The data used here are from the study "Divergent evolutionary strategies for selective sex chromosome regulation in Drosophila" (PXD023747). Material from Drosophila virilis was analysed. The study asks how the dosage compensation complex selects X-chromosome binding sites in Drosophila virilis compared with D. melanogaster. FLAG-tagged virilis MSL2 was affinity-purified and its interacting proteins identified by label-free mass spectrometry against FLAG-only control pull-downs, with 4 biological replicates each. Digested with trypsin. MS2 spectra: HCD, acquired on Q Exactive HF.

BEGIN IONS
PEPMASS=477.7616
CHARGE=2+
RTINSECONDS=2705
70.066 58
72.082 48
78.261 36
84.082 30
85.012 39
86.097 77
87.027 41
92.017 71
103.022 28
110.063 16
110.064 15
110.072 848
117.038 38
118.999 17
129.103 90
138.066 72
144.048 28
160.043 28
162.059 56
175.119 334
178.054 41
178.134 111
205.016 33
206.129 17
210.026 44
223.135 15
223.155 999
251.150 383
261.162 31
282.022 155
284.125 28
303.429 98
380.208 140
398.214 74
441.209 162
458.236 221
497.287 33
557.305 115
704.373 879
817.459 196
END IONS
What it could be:
- HIFVPADR - 99%
Modifications: none | Chemical formula: C44H67N13O11 | Theoretical neutral mass: 953.5083 Da | Backbone bonds with an ion: 5 of 7 | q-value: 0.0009 | Taxon: Drosophila virilis | Observed mass: 953.509 Da
Matched peaks: 175.119 [y1], 458.236 [y4], 557.305 [y5], 704.373 [y6], 817.459 [y7], 251.150 [b2], 497.287 [b4], 441.209 [y4-NH3], 380.208 [b3-H2O], 223.155 [a2], 261.162 [int. IF], 284.125 [int. PAD], 70.066 [Imm-P], 72.082 [Imm-V], 86.097 [Imm-L/I], 110.072 [Imm-H]